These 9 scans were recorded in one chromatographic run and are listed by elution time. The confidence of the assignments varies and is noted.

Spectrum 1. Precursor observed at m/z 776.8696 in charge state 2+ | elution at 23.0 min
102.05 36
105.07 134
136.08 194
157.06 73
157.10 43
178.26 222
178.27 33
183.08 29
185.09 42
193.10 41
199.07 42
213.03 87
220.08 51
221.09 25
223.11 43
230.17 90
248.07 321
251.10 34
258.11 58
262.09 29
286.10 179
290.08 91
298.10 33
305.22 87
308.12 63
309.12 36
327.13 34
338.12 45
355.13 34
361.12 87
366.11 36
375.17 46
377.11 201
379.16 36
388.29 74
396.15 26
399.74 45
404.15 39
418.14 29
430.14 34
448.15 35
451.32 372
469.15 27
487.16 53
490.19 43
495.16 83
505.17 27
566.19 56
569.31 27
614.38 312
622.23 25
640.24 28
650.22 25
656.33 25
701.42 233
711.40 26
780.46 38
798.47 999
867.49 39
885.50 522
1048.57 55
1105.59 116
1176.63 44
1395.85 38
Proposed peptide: SC(cam)EAGYSPSYK(tmtpro) (near certain)
Calculated monoisotopic mass: 1551.7200 Da
Share of listed intensity explained: 72%
Measured neutral mass: 1551.725 Da
Peak labels:
  451.32 y1
  614.38 y2
  701.42 y3
  798.47 y4
  885.50 y5
  1048.57 y6
  1105.59 y7
  1176.63 y8
  248.07 b2
  377.11 b3
  448.15 b4
  505.17 b5
  780.46 y4-H2O
  867.49 y5-H2O
  430.14 b4-H2O
  487.16 b5-H2O
  650.22 b6-H2O
  220.08 a2
  157.10 SP-CO internal
  185.09 SP internal
  193.10 GY-CO internal
  221.09 GY internal
  223.11 YS-CO internal
  251.10 YS internal
  258.11 EAG internal
  262.09 C(cam)E-CO internal
  290.08 C(cam)E internal
  308.12 GYS internal
  361.12 C(cam)EA internal
  379.16 AGYS internal
  418.14 C(cam)EAG internal
  102.05 Imm-E
  136.08 Imm-Y
  305.22 intact tag

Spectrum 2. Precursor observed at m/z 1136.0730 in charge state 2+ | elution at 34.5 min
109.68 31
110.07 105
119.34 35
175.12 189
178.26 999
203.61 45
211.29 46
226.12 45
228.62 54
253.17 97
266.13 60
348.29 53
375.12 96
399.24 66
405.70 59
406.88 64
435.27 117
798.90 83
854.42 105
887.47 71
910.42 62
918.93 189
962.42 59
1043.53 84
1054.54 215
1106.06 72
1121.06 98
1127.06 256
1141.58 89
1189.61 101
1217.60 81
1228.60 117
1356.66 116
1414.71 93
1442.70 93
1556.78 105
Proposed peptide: IRENMASLQSSPQHQELFR (near certain)
Calculated monoisotopic mass: 2270.1226 Da
Share of listed intensity explained: 56%
Measured neutral mass: 2270.131 Da
Peak labels:
  175.12 y1
  435.27 y3
  1054.54 y8
  1141.58 y9
  1228.60 y10
  1356.66 y11
  1556.78 y13
  399.24 b3
  1043.53 b9
  1217.60 b11
  1442.70 b13
  854.42 b15++
  918.93 b16++
  253.17 b2-NH3
  910.42 b16-NH3++
  1189.61 a11
  1414.71 a13
  1127.06 p-H2O++
  226.12 PQ internal
  266.13 QH internal
  110.07 Imm-H

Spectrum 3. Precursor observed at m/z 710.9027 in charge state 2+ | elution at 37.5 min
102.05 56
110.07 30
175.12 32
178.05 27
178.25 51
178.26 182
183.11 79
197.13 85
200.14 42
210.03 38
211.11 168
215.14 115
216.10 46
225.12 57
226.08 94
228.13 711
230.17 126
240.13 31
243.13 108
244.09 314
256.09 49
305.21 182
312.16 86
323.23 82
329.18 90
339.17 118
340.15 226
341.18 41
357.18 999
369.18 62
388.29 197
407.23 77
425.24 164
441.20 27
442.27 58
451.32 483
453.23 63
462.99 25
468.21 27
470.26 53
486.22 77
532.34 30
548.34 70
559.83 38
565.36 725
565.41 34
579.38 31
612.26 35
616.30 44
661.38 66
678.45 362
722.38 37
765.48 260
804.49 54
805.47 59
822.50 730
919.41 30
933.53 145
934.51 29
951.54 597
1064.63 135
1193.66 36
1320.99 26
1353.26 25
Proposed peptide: LNEIEGSLNK(tmtpro) (near certain)
Calculated monoisotopic mass: 1419.7894 Da
Share of listed intensity explained: 79%
Measured neutral mass: 1419.791 Da
Peak labels:
  451.32 y1
  565.36 y2
  678.45 y3
  765.48 y4
  822.50 y5
  951.54 y6
  1064.63 y7
  1193.66 y8
  228.13 b2
  357.18 b3
  470.26 b4
  548.34 y2-NH3
  804.49 y5-H2O
  805.47 y5-NH3
  933.53 y6-H2O
  934.51 y6-NH3
  211.11 b2-NH3
  339.17 b3-H2O
  340.15 b3-NH3
  453.23 b4-NH3
  200.14 a2
  329.18 a3
  442.27 a4
  215.14 EI-CO internal
  216.10 NE-CO internal
  225.12 EI-H2O internal
  226.08 NE-H2O internal
  243.13 EI internal
  244.09 NE internal
  486.22 NEIE internal
  102.05 Imm-E
  305.21 intact tag

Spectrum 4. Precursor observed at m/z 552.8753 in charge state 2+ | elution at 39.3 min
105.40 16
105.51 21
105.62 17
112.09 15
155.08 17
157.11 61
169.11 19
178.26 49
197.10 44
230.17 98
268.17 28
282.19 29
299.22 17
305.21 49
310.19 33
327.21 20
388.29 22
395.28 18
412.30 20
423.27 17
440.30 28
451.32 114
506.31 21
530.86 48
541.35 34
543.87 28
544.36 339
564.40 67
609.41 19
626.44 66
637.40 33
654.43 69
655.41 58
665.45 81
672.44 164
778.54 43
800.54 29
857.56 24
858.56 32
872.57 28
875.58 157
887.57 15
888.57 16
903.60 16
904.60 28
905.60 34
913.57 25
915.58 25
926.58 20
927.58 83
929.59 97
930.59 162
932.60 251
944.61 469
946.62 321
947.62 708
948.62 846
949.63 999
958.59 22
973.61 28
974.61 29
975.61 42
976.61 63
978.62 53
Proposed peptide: RGILTLK(tmtpro) (toss-up)
Measured neutral mass: 1103.736 Da
Peak labels:
  451.32 y1
  564.40 y2
  665.45 y3
  778.54 y4
  327.21 b3
  440.30 b4
  541.35 b5
  654.43 b6
  197.10 b2-NH3
  310.19 b3-NH3
  423.27 b4-NH3
  637.40 b6-NH3
  299.22 a3
  412.30 a4
  626.44 a6
  543.87 p-H2O++
  544.36 p-NH3++
  112.09 Imm-R-NH3
  305.21 intact tag

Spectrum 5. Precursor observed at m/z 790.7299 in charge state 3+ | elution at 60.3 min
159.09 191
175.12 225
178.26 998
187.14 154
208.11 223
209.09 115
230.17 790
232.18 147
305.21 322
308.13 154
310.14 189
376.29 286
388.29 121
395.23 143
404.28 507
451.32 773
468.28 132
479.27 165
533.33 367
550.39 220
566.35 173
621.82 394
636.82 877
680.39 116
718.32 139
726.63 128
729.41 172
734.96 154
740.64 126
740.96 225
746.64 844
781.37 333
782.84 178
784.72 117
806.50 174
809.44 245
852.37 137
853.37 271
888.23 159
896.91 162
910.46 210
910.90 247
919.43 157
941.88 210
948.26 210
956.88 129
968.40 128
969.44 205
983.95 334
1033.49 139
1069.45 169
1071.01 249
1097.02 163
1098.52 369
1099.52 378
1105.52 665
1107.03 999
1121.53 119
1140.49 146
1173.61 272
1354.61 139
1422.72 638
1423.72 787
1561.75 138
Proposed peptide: (tmtpro)-VEFEC(cam)EVSEEGAQVK(tmtpro) with a sodium ion in place of a proton (+21.982 Da); the site is not settled (very likely)
Measured neutral mass: 2369.168 Da
Peak labels:
  451.32 y1
  550.39 y2
  806.50 y5
  468.28 y6++
  1173.61 y8
  1561.75 y11
  919.43 y13++
  983.95 y14++
  404.28 b1
  533.33 b2
  680.39 b3
  809.44 b4
  1098.52 b6
  376.29 a1
  784.72 p-H2O+++
  305.21 intact tag
  1099.52 b6 iso1

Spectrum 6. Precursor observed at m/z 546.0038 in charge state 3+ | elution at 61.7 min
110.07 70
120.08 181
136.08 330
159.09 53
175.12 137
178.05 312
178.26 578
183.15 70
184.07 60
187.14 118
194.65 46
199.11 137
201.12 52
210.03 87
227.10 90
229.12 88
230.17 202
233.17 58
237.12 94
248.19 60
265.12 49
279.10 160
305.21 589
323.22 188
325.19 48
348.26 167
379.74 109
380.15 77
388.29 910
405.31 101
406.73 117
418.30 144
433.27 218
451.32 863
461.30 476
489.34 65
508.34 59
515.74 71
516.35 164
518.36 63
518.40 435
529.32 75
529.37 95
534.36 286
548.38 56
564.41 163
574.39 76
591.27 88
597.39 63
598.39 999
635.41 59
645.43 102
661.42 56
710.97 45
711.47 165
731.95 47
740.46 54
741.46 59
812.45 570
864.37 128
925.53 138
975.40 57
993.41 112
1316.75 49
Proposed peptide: K(tmtpro)TYDLLFK(tmtpro) (likely)
Measured neutral mass: 1634.990 Da
Peak labels:
  451.32 y1
  598.39 y2
  711.47 y3
  534.36 b2
  812.45 b4
  406.73 b4++
  925.53 b5
  516.35 b2-H2O
  405.31 a1
  380.15 TYD internal
  120.08 Imm-F
  136.08 Imm-Y
  305.21 intact tag

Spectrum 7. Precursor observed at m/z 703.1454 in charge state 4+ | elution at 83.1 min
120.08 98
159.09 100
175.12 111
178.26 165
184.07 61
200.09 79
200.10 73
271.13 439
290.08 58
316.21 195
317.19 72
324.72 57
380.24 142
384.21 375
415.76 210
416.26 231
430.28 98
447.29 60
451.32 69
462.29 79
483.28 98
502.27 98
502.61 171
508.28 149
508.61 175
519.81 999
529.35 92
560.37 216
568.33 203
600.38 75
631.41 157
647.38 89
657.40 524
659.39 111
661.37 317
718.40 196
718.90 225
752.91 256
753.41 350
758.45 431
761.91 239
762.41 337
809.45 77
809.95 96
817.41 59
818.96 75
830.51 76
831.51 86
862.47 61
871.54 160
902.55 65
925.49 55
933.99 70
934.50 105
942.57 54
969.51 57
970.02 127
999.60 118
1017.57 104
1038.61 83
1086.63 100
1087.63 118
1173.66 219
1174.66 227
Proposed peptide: (tmtpro)-GK(tmtpro)EDPWNSISSGALTGAVLAAR selected as M+1 (near certain)
Calculated monoisotopic mass: 2807.5427 Da
Share of listed intensity explained: 61%
Measured neutral mass: 2808.552 Da (M+1 peak)
Peak labels:
  175.12 y1
  317.19 y3
  430.28 y4
  529.35 y5
  600.38 y6
  657.40 y7
  758.45 y8
  871.54 y9
  942.57 y10
  999.60 y11
  1086.63 y12
  1173.66 y13
  462.29 b3++
  1038.61 b4
  519.81 b4++
  568.33 b5++
  661.37 b6++
  718.40 b7++
  761.91 b8++
  933.99 b12++
  969.51 b13++
  752.91 b8-H2O++
  809.45 b9-H2O++
  925.49 b12-NH3++
  159.09 Imm-W
  718.90 b7++ iso1
  753.41 b8-H2O++ iso1
  762.41 b8++ iso1
  809.95 b9-H2O++ iso1
  934.50 b12++ iso1
  970.02 b13++ iso1
  1087.63 y12 iso1
  1174.66 y13 iso1

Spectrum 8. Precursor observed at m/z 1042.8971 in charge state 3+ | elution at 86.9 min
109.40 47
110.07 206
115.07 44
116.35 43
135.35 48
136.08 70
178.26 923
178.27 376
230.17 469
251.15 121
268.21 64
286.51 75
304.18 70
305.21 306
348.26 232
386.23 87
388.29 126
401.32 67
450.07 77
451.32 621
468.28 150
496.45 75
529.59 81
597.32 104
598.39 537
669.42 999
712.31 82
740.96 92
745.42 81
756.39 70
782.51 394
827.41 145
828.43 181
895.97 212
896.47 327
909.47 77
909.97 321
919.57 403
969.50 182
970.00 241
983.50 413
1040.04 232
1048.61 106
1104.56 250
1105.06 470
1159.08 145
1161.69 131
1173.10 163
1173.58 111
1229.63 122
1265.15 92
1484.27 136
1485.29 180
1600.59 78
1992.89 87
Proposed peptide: (tmtpro)-YETEK(tmtpro)N(-nh3)NGAGYFLEHLAFK(tmtpro) (long shot); else (tmtpro)-YETEK(tmtpro)NN(-nh3)GAGYFLEHLAFK(tmtpro) (long shot)
Measured neutral mass: 3125.669 Da
Peak labels (first sequence):
  451.32 y1
  598.39 y2
  669.42 y3
  782.51 y4
  919.57 y5
  1048.61 y6
  1161.69 y7
  468.28 b1
  597.32 b2
  827.41 b4
  828.43 b10++
  909.97 b11++
  983.50 b12++
  1040.04 b13++
  1104.56 b14++
  1173.10 b15++
  1229.63 b16++
  1265.15 b17++
  251.15 HL internal
  110.07 Imm-H
  136.08 Imm-Y
  305.21 intact tag
  1105.06 b14++ iso1

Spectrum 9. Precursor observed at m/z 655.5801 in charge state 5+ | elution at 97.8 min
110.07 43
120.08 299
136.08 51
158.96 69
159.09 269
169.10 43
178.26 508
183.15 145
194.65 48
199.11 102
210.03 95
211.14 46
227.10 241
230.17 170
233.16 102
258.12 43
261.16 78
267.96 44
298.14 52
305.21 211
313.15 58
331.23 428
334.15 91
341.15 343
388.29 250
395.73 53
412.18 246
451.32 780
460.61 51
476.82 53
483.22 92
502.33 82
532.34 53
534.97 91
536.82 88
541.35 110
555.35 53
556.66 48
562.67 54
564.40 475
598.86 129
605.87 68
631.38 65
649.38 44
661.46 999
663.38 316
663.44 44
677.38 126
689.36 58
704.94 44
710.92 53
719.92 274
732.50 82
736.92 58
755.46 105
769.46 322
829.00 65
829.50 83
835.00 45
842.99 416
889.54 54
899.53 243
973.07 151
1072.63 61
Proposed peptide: ESK(tmtpro)K(tmtpro)EDLVFIFWAPENAPLK(tmtpro) (near certain)
Calculated monoisotopic mass: 3272.8631 Da
Share of listed intensity explained: 74%
Measured neutral mass: 3272.864 Da
Peak labels:
  451.32 y1
  564.40 y2
  661.46 y3
  331.23 y3++
  732.50 y4
  1072.63 y7
  536.82 y7++
  649.38 b3
  541.35 b4++
  605.87 b5++
  663.38 b6++
  719.92 b7++
  769.46 b8++
  842.99 b9++
  899.53 b10++
  973.07 b11++
  631.38 b3-H2O
  532.34 b4-H2O++
  710.92 b7-H2O++
  169.10 AP internal
  183.15 PL-CO internal
  199.11 PE-CO internal
  211.14 PL internal
  227.10 PE internal
  233.16 FI-CO internal
  258.12 WA internal
  261.16 FI internal
  298.14 APE internal
  334.15 FW internal
  341.15 PEN internal
  412.18 APEN internal
  677.38 K(tmtpro)ED internal
  120.08 Imm-F
  159.09 Imm-W
  305.21 intact tag

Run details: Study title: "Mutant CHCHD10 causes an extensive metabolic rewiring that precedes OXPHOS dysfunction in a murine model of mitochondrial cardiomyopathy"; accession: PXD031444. Organism(s): Mus musculus. Experimental condition: material: heart. The protease used was trypsin. Instrument = Orbitrap Fusion Lumos; fragmentation = HCD.